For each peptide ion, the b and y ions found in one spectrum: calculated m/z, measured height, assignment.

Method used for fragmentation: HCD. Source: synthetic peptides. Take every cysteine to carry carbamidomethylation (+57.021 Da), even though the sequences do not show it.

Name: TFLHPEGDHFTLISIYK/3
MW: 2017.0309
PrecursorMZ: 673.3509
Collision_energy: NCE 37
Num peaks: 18
147.113 87 y1
249.123 91 b2
310.176 100 y2
362.207 14 b3
423.260 17 y3
499.266 59 b4
510.292 37 y4
517.738 44 b9++
591.272 25 b10++
623.376 22 y5
641.796 35 b11++
698.338 10 b12++
736.460 20 y6
760.393 27 y13++
837.508 28 y7
897.410 66 b8
984.576 15 y8
1034.469 26 b9

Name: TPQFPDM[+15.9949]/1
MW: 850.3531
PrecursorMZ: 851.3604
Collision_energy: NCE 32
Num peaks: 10
166.053 10 y1
199.108 6 b2
281.080 16 y2
327.166 23 b3
378.133 100 y3
474.235 37 b4
525.201 32 y4
653.260 1 y5
686.314 6 b6
750.313 7 y6

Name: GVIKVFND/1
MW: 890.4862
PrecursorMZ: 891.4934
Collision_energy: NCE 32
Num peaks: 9
248.088 4 y2
270.181 18 b3
395.156 4 y3
398.276 24 b4
497.345 100 b5
622.320 25 y5
644.413 41 b6
735.404 17 y6
758.456 13 b7

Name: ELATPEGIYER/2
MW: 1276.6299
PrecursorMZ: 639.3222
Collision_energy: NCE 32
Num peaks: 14
175.119 8 y1
243.134 16 b2
304.162 2 y2
314.171 8 b3
415.219 3 b4
432.217 18 y7++
467.225 8 y3
482.740 2 y8++
580.309 1 y4
637.330 21 y5
766.373 10 y6
863.426 100 y7
964.473 15 y8
1035.510 26 y9

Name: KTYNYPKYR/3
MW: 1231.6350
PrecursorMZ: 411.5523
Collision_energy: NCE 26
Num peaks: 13
175.119 3 y1
282.169 8 y4++
338.182 5 y2
363.700 3 y5++
420.722 9 y6++
466.277 7 y3
502.253 30 y7++
507.256 3 b4
552.777 100 y8++
563.330 37 y4
670.320 2 b5
726.393 8 y5
840.436 13 y6

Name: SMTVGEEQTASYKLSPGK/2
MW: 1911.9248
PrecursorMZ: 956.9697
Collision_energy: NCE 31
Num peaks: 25
147.113 10 y1
204.134 9 y2
219.080 26 b2
301.187 100 y3
320.127 42 b3
388.219 44 y4
419.196 3 b4
476.217 3 b5
501.303 12 y5
629.398 16 y6
719.365 5 y13++
734.303 2 b7
747.875 20 y14++
792.461 10 y7
797.410 13 y15++
847.933 19 y16++
879.493 25 y8
913.454 3 y17++
950.531 22 y9
1051.578 27 y10
1179.637 17 y11
1308.679 20 y12
1437.722 8 y13
1494.743 28 y14
1612.752 4 b15

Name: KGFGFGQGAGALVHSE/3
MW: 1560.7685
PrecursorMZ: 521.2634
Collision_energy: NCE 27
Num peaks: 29
148.060 3 y1
186.124 2 b2
235.092 4 y2
292.656 15 y5++
297.655 4 b6++
328.174 6 y6++
333.192 3 b3
356.685 10 y7++
361.685 13 b7++
372.151 39 y3
390.195 36 b8++
392.203 5 y8++
420.714 2 y9++
425.714 8 b9++
454.225 8 b10++
471.220 43 y4
489.743 4 b11++
537.282 18 b5
584.304 50 y5
594.303 16 b6
655.341 20 y6
712.362 100 y7
722.362 17 b7
779.383 61 b8
783.400 9 y8
840.421 22 y9
850.421 13 b9
907.442 13 b10
978.479 10 b11

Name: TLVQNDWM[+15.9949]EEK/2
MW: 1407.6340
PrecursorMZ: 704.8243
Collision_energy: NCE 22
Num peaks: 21
147.113 9 y1
215.139 100 b2
276.155 7 y2
314.207 37 b3
405.198 9 y3
442.266 12 b4
548.224 19 y8++
552.233 8 y4
556.309 5 b5
597.758 92 y9++
654.300 8 y10++
671.336 4 b6
738.313 11 y5
853.340 11 y6
857.415 1 b7
967.383 31 y7
1004.451 1 b8
1095.441 35 y8
1133.493 1 b9
1194.510 28 y9
1262.536 2 b10

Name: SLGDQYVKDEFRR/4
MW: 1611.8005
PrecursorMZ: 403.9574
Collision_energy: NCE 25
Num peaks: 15
175.119 2 y1
201.123 9 b2
239.648 10 y3++
304.169 9 y4++
361.683 2 y5++
414.219 8 y9+++
425.730 6 y6++
452.562 8 y10+++
471.569 100 y11+++
475.264 15 y7++
509.263 7 y12+++
556.796 31 y8++
620.825 13 y9++
678.339 2 y10++
706.849 5 y11++

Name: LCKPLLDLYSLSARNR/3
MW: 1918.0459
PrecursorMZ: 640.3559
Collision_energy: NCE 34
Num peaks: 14
175.119 6 y1
274.122 12 b2
499.270 1 b4
540.301 17 y9++
597.815 5 y10++
603.332 2 y5
654.357 7 y11++
710.899 8 y12++
759.425 100 y13++
803.448 2 y7
823.473 18 y14++
903.488 3 y15++
966.512 2 y8
1079.596 2 y9

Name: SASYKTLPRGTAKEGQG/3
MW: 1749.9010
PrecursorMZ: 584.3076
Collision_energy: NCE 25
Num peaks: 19
159.076 31 b2
246.108 24 b3
261.119 6 y3
409.172 4 b4
500.762 22 y10++
502.780 6 b9++
537.267 6 b5
557.304 18 y11++
607.828 94 y12++
617.333 33 b12++
638.314 6 b6
671.875 73 y13++
681.380 12 b13++
745.902 18 b14++
747.363 6 y8
751.398 4 b7
753.407 49 y14++
774.412 14 b15++
796.923 100 y15++

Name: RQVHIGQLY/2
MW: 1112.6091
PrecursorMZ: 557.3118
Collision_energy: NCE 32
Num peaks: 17
182.081 11 y1
261.151 10 b4++
285.167 2 b2
295.165 15 y2
317.693 8 b5++
346.204 17 b6++
384.235 7 b3
410.233 100 b7++
423.224 2 y3
466.775 16 b8++
521.294 38 b4
593.329 2 y5
634.378 19 b5
691.400 17 b6
730.388 3 y6
819.458 20 b7
932.542 2 b8